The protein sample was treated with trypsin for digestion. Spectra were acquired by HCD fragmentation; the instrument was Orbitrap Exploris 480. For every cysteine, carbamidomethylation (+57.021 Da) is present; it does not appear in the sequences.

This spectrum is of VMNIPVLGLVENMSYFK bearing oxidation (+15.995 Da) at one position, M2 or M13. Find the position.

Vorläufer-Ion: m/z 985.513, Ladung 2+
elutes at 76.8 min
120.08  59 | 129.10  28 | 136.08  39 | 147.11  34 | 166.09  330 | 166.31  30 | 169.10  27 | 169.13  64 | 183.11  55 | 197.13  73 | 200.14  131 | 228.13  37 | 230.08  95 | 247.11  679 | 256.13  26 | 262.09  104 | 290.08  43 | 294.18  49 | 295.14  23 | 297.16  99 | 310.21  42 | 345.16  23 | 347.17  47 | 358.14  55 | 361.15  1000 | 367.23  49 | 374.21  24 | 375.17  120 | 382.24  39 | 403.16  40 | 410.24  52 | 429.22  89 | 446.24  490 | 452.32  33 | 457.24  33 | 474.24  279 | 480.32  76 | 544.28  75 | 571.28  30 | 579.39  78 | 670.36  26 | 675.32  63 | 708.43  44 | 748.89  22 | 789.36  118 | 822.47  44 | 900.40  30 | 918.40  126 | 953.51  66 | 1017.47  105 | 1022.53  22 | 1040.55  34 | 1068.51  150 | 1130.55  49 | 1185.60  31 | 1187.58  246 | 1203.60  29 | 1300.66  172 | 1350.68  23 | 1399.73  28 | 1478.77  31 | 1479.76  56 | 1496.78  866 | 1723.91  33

b2 at 247.11, b3 at 361.15 and y13 at 1496.78 will fit M2 but will not fit M13. It is on M2, making the peptide VM(+15.99)NIPVLGLVENMSYFK.

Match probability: 0.99
Peak annotations:
147.11  y1
294.18  y2
457.24  y3
544.28  y4
675.32  y5
789.36  y6
918.40  y7
1017.47  y8
1130.55  y9
1187.58  y10
1300.66  y11
1399.73  y12
1496.78  y13
748.89  y13²⁺
1723.91  y15
247.11  b2
361.15  b3
474.24  b4
670.36  b6
129.10  y1-H2O
1478.77  y13-H2O
1479.76  y13-NH3
183.11  b2-CH4SO
297.16  b3-CH4SO
410.24  b4-CH4SO
446.24  a4
953.51  prec-CH4SO²⁺
169.13  int PV-CO
197.13  int PV
200.14  int NI-CO
228.13  int NI
262.09  int M(+15.99)N
310.21  int IPV
367.23  int PVLG
375.17  int M(+15.99)NI
480.32  int PVLGL
579.39  int PVLGLV
120.08  F immonium
136.08  Y immonium